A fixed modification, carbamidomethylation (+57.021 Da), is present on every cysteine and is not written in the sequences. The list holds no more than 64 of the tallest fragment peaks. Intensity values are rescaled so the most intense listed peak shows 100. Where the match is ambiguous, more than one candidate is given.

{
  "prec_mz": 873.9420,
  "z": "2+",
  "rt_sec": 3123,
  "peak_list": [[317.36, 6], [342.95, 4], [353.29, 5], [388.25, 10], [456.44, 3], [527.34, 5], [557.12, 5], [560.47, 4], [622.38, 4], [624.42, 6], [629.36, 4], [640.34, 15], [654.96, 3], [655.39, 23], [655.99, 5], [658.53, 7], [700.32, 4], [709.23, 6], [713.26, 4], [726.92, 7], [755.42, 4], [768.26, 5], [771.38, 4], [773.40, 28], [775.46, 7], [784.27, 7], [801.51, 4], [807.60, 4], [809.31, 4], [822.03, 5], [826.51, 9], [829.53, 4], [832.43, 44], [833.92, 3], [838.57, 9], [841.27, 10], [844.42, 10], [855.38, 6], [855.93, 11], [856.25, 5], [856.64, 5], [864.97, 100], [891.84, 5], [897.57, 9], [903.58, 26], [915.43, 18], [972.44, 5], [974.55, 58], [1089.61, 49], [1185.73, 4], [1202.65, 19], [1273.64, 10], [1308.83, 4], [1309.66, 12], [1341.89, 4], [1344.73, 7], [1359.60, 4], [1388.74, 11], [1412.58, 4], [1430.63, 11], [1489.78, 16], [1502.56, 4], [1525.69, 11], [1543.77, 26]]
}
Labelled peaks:
- 864.97: p-H2O++
- 974.55: y(11)
- 1089.61: y(12)
- 832.43: y(9)
- 773.40: b(7)
- 903.58: y(10)
- 1543.77: b(16)
- 1202.65: y(13)
- 915.43: b(9)
- 1489.78: y(16)
- 640.34: b(6)-H2O
- 1430.63: b(15)
- 1388.74: y(15)
- 1525.69: b(16)-H2O
- 1273.64: y(14)
- 388.25: y(4)
- 844.42: b(8)
- 897.57: b(9)-H2O
- 826.51: b(8)-H2O
- 775.46: y(8)
- 317.36: y(3)
- 972.44: b(10)
- 527.34: b(5)-H2O
- 755.42: b(7)-H2O
- 560.47: y(6)
- 1359.60: b(14)
Top hit: EKTDALDAAGNTTAAIGK
Estimated confidence: 0.99
Modified residues: none
Elemental formula: C72H123N21O29
Monoisotopic mass: 1745.8796 Da
Intensity explained: 70%
Bond coverage: 13 of 17
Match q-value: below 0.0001
From protein: H(+)-exporting diphosphatase (AB1Y20_001692, A0AB34K908)
Protein positions: 538-555
Protein's organism: Prymnesium parvum
Measured neutral mass: 1745.869 Da
Order taken from the database: E1-K2, N11-T12, T13-A14, G17-K18

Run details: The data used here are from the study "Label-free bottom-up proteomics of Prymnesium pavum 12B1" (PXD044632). The sample is from Prymnesium parvum. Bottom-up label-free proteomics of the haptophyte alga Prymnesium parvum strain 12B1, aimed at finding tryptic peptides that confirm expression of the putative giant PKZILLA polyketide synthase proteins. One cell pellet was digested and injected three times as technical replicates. Sample details: strain: 12B1; material: lyophilized cell pellet; extract: tryptic peptides (urea/SDS lysate). Enzymatic digestion was performed using trypsin. Spectra from Orbitrap Fusion, fragmentation method CID. MS2 resolution: low (0.5 m/z tolerance).